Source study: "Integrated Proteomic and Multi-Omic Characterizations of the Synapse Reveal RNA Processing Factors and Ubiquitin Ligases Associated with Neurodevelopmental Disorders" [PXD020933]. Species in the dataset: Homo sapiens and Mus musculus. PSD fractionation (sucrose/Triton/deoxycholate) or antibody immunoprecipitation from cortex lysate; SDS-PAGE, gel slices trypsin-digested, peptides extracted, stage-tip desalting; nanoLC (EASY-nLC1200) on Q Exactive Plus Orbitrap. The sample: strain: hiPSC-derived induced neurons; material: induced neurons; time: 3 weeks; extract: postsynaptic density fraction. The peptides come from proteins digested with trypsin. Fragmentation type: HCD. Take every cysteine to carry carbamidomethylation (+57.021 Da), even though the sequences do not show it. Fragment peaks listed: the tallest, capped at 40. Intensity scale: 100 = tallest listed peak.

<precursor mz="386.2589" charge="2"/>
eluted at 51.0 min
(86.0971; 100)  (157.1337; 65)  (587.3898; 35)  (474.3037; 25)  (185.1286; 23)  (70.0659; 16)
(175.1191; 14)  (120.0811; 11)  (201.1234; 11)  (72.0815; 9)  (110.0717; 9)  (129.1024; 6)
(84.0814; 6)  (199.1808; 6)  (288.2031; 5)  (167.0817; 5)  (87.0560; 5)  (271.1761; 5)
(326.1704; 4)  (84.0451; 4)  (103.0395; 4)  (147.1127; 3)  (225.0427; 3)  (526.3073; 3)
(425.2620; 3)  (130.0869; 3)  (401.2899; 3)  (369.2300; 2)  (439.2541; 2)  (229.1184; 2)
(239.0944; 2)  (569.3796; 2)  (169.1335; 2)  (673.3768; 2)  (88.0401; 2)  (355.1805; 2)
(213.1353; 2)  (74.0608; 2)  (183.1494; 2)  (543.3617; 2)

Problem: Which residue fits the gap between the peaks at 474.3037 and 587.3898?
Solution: The observed gap, 113.0861, agrees with the residue mass of leucine or isoleucine (L/I), 113.0841.

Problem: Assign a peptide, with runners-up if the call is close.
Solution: ALLSVLR
How sure: 90%

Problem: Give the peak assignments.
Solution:
m/z 72.0815: imm(V)
m/z 86.0971: imm(L/I)
m/z 157.1337: a2
m/z 175.1191: y1
m/z 185.1286: b2
m/z 201.1234: internal LS
m/z 271.1761: y2-NH3
m/z 288.2031: y2
m/z 474.3037: y4
m/z 569.3796: y5-H2O
m/z 587.3898: y5

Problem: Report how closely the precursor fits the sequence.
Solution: The m/z calculates to 386.2580, so the error is +2.4 ppm.

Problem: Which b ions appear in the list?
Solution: b2.